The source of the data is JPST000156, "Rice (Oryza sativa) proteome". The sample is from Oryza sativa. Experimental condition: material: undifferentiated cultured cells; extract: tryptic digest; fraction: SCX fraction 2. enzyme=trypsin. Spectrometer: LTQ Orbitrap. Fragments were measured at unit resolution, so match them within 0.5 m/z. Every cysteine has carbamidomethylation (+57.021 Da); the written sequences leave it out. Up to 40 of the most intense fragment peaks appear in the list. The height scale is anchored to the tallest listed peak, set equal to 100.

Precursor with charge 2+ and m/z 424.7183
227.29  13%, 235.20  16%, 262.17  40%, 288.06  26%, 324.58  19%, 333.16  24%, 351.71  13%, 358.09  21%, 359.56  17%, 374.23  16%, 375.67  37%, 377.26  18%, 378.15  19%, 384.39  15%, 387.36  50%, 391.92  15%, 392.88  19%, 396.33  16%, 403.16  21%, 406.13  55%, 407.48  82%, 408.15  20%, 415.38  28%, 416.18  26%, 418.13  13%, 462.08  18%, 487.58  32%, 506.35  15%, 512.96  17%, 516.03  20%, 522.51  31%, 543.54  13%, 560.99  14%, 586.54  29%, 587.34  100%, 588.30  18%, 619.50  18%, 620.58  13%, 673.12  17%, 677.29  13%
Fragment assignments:
* 288.06 = y2+
* 387.36 = y3+
* 587.34 = y5+
* 262.17 = b2+
* 333.16 = b3+
* 462.08 = b4+
* 588.30 = y5+ 13C
Sequence: NM[Oxidation]AEVLR
Confidence in the match: 0.95
Formula: C34H61N11O12S | Mass error: -0.2 ppm | Share of listed intensity explained: 28% | Bond coverage: 4 of 6 | From protein: 1-Cys peroxiredoxin B (Os07g0638400, P0C5D1) | Organism: Oryza sativa | Neutral mass: 847.422 Da